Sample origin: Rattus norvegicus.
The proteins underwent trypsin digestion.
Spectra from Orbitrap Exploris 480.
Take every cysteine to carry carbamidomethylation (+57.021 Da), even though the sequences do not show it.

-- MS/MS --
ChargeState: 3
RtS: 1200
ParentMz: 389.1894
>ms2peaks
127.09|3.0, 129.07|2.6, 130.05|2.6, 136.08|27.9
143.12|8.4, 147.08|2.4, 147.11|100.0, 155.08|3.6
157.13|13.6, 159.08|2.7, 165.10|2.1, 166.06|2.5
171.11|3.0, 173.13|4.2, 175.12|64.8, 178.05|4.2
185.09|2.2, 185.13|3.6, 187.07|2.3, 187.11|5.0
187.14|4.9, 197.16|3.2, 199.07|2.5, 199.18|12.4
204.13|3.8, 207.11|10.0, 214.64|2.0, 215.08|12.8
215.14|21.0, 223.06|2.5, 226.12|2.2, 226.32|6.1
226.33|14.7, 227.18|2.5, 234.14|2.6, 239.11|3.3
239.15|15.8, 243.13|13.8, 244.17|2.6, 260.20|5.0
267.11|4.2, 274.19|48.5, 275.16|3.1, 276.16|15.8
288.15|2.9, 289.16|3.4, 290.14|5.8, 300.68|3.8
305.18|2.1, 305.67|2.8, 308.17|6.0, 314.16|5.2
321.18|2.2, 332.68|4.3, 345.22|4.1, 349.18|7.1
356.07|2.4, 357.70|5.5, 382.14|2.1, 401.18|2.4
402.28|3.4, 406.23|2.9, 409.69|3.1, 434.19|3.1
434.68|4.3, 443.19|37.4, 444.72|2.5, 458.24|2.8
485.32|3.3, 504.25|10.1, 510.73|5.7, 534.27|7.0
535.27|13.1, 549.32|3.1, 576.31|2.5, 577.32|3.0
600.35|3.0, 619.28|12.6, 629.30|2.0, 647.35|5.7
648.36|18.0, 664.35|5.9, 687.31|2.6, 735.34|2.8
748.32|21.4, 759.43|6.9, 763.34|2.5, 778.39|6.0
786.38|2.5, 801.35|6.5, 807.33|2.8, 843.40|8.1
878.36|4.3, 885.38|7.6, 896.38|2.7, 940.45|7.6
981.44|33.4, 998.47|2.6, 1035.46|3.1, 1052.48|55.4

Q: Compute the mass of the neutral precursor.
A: Evaluating 3 × (m/z − 1.00728) gives 1164.546 Da.

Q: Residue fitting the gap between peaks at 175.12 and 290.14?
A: The difference is 115.02, which corresponds to aspartate (D), residue mass 115.03.

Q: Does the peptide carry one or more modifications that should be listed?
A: No, there is none to report.

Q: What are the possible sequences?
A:
#1 LAYNEREDR, good

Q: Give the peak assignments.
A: 175.12 = y1, 290.14 = y2, 288.15 = y4++, 409.69 = y6++, 981.44 = y7, 1052.48 = y8, 185.13 = b2, 401.18 = y3-H2O, 687.31 = y5-NH3, 801.35 = y6-NH3, 157.13 = a2, 136.08 = immonium Y
Looks chimeric with: ILPGGSAEHTGK/3 at m/z 389.54, with 147.11 = y1, 204.13 = y2, 227.18 = b2, 305.18 = y3, 786.38 = y8, 843.40 = y9, 940.45 = y10